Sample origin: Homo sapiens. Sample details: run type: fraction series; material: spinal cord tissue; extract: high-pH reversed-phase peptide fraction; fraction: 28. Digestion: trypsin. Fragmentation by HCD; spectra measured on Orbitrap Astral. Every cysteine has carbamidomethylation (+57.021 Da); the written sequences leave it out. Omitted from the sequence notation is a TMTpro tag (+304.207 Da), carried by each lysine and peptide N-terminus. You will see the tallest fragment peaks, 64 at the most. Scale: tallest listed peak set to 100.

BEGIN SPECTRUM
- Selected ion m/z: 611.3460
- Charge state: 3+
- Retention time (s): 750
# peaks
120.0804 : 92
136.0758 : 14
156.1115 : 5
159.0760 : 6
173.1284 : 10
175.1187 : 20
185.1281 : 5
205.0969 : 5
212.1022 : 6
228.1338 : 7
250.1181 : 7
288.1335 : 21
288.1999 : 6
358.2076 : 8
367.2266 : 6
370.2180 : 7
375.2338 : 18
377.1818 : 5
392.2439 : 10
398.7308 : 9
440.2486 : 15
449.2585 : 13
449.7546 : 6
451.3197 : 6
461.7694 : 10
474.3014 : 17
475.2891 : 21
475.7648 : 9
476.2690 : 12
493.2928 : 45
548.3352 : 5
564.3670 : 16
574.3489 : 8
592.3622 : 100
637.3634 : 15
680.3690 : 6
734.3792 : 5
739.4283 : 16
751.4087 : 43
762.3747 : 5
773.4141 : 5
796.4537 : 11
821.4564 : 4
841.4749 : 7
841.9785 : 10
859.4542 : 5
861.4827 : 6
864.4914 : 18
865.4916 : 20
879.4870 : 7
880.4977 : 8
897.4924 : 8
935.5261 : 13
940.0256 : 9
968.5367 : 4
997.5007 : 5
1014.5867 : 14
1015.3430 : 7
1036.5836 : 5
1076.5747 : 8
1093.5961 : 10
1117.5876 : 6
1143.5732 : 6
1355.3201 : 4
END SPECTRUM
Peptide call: STVFGTALNYVSLR - near certain, 99%
Share of listed intensity explained: 65%
Cleavages seen: 13 of 13
From protein: Lanosterol synthase (LSS, P48449)
Neutral mass: 1831.016 Da
Order not shown by the fragments: none
Peak annotations: immonium F 120.0804 | immonium Y 136.0758 | internal-GT 159.0760 | y1 175.1187 | internal-AL 185.1281 | internal-FG 205.0969 | internal-LN 228.1338 | y2 288.1999 | y3-NH3 358.2076 | y3 375.2338 | internal-NYV 377.1818 | b1 392.2439 | y4 474.3014 | b2 493.2928 | a3 564.3670 | b3-H2O 574.3489 | b3 592.3622 | y5 637.3634 | y6-NH3 734.3792 | b4 739.4283 | y6 751.4087 | b5 796.4537 | y7 864.4914 | b6-H2O 879.4870 | b6 897.4924 | y8 935.5261 | b7 968.5367 | y9 1036.5836 | y10-NH3 1076.5747 | y10 1093.5961